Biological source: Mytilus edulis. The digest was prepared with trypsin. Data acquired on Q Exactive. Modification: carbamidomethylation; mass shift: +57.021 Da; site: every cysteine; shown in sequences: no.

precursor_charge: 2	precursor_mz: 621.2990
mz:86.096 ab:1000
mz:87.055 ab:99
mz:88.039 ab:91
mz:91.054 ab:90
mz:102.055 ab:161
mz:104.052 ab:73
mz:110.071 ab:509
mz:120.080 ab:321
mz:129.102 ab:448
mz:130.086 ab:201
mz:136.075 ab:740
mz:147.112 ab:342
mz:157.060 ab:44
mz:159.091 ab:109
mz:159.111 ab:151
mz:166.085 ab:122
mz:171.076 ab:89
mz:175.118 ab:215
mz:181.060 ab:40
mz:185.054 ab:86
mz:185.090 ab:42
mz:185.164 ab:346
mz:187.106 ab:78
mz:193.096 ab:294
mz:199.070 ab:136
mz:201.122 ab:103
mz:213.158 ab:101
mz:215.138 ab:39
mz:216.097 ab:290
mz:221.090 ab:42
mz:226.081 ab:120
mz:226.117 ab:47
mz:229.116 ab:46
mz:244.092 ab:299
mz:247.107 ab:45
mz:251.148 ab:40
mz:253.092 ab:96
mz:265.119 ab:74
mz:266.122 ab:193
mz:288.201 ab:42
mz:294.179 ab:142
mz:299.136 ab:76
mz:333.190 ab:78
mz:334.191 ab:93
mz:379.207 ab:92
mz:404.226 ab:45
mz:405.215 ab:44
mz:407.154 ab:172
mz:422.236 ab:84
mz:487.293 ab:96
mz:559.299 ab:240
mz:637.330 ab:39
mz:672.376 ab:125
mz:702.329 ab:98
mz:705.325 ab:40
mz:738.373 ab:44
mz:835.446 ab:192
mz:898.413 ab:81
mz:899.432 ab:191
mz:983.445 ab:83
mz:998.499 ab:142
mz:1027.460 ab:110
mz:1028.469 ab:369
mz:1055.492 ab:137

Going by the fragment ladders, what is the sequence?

The 2+ precursor ion, m/z 621.2990, has neutral mass 1240.583 Da.

y ladder from the C-terminus, baseline water + proton = 19.018:
y1 147.112: +128.094 = K
y2 294.179: +147.067 = F
y3 422.236: +128.057 = Q
y4 559.299: +137.063 = H
y5 672.376: +113.077 = L/I
y6 835.446: +163.070 = Y
y7 998.499: +163.053 = Y
Going from the last y ion to the whole peptide (MH+): 243.09 = perhaps D + Q, or E + N, or G + W (order unknown)

b series | from N-terminus | start H+ (1.007):
b2 244.092: +243.085 = perhaps D + Q, or E + N, or G + W (order unknown)
b3 407.154: +163.062 = Y

From these steps alone: <243.085>YYLHQFK. Mass does not tell L from I, so L stands for either.

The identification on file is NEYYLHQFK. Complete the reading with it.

243.085 = NE (calculated 243.086)
Total: 1240.588 Da calculated, 1240.583 Da from the precursor.

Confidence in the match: 99%
Fragment matches: 86.096 is immonium L/I, 136.075 is immonium Y, 110.071 is immonium H, 129.102 is y(1)-H2O+, 147.112 is y(1)+, 120.080 is immonium F, 244.092 is b(2)+, 216.097 is a(2)+, 559.299 is y(4)+, 130.086 is y(1)-NH3+, 266.122 is int HQ, 835.446 is y(6)+, 407.154 is b(3)+, 102.055 is immonium E, 294.179 is y(2)+, 998.499 is y(7)+, 672.376 is y(5)+, 226.081 is b(2)-H2O+, 87.055 is a(1)+, 379.207 is int LHQ, 422.236 is y(3)+, 404.226 is y(3)-H2O+, 405.215 is y(3)-NH3+, 251.148 is int LH